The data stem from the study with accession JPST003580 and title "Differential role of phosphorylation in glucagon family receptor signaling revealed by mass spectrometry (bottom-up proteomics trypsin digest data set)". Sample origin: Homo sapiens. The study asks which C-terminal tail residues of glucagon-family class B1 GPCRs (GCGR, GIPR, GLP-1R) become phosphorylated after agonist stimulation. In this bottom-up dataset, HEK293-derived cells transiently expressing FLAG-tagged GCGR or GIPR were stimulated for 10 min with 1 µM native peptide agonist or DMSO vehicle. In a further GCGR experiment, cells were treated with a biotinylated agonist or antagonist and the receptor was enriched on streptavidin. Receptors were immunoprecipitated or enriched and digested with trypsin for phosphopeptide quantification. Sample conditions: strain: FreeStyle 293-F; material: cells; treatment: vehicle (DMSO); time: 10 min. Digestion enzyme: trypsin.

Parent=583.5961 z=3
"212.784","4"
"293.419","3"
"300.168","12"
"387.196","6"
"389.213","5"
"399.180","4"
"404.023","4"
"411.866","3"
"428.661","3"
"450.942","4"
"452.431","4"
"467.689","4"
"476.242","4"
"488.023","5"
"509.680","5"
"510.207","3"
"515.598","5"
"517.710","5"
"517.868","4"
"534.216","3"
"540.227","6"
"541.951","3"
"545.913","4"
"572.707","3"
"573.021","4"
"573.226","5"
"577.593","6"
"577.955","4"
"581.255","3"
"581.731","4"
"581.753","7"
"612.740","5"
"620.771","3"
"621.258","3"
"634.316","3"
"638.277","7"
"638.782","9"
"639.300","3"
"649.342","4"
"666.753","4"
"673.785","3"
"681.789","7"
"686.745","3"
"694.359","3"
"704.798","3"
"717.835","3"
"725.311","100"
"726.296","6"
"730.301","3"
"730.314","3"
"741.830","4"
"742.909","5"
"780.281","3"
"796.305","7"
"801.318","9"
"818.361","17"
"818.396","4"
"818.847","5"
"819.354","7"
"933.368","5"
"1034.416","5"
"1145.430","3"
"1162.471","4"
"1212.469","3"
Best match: LWSSLQTHC[+57.0215]C[+57.0215]SQNK 0.99
Mods: carbamidomethylation on C9 and carbamidomethylation on C10; Formula: C72H113N23O24S2; Theoretical neutral mass: 1747.7770 Da; Precursor error: -6.0 ppm; Matched intensity: 53%; Bonds covered: 10 of 13; Order not shown by the fragments: Q12-K14
Peak labels:
725.311 y12++
818.361 y13++
300.168 b2
638.782 y10++ M+1
638.277 y10++
681.789 y11++
796.305 y6
577.593 precursor-H2O+++
387.196 b3
933.368 y7
389.213 y3
573.226 y9-NH3++
1034.416 y8
517.710 y8++
1162.471 y9
581.731 y9++
476.242 y4
1145.430 y9-NH3